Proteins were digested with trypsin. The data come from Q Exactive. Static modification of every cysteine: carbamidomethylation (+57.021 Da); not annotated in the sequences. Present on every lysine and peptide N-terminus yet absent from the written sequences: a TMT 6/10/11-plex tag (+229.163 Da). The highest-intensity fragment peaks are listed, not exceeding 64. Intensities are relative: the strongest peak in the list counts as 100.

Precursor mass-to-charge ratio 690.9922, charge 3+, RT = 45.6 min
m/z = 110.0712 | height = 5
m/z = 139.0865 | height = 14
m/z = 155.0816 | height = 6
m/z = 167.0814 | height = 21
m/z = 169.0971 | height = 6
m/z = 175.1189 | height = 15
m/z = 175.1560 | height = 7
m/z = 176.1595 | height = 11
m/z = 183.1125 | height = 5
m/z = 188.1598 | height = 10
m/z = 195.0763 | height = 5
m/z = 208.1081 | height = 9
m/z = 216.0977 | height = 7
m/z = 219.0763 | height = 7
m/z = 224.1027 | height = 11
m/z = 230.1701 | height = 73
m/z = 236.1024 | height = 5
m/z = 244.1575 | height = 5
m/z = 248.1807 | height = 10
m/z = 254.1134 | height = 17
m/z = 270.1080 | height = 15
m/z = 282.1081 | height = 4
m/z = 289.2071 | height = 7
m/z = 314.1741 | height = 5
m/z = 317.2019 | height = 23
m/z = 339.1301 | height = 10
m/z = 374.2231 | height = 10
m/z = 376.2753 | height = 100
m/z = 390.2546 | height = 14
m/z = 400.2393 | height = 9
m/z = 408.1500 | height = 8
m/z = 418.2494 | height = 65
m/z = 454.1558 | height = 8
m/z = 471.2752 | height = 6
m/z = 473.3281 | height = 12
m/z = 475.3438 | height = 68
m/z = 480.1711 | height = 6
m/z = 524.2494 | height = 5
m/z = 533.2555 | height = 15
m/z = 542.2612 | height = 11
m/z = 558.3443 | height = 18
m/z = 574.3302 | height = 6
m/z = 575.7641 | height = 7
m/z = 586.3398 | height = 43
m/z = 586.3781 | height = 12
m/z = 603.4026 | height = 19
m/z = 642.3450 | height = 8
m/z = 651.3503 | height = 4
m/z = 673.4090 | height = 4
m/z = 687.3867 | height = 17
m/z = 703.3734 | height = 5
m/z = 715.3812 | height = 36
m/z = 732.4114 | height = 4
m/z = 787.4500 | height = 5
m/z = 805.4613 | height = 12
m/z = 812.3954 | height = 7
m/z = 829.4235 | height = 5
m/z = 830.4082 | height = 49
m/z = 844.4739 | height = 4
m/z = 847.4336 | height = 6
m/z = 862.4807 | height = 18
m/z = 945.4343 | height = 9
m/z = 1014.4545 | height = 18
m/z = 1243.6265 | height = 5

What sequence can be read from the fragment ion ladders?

Precursor m/z = 690.9922, charge = 3+, neutral mass = 2069.955 Da.

y series | from C-terminus | start H2O + H+ (19.018):
y1 376.2753: +357.2575 = K(+229.16)
y2 475.3438: +99.0685 = V
y3 603.4026: +128.0588 = Q
y5 805.4613: +202.0587 = maybe A + M, or D + S; order not shown
y6 862.4807: +57.0194 = G
MH+ - last y ion: 1208.48 = a gap that this step does not resolve

Series: b; read from: N-terminus; start: a proton (1.007):
b1 317.2019: +316.1946 = S with the terminal +229.16
b2 418.2494: +101.0475 = T
b4 586.3398: +168.0904 = maybe A + P; order not shown
b5 715.3812: +129.0414 = E
b6 830.4082: +115.0270 = D
b7 945.4343: +115.0261 = D

Joining the ladders at b 945.4343 and y 862.4807: 264.05 = a gap that this step does not resolve

Combined: ST<168.0904>EDD<264.05>G<202.0587>QVK. These steps give only the mass of each gap.

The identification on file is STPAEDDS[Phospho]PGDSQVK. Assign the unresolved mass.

The gap of 168.0904 is PA, calculated 168.090.
The gap of 264.05 is S[Phospho]P, calculated 264.051.
The gap of 202.0587 is DS, calculated 202.059.
The whole peptide comes to 2069.956 Da, against 2069.955 measured.

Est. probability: 0.99
Labelled peaks: internal PG = 155.0816; internal PA = 169.0971; internal SQ = 216.0977; whole tag = 230.1701; internal PGD = 270.1080; a1+ = 289.2071; b1+ = 317.2019; y1+ = 376.2753; a2+ = 390.2546; b2-H2O+ = 400.2393; b2+ = 418.2494; y2+ = 475.3438; a4+ = 558.3443; b4+ = 586.3398; y3-NH3+ = 586.3781; y3+ = 603.4026; y4-NH3+ = 673.4090; a5+ = 687.3867; b5+ = 715.3812; y5-H2O+ = 787.4500; y5+ = 805.4613; b6-H2O+ = 812.3954; b6+ = 830.4082; y6-H2O+ = 844.4739; y6+ = 862.4807; b7+ = 945.4343; b8-H3PO4+ = 1014.4545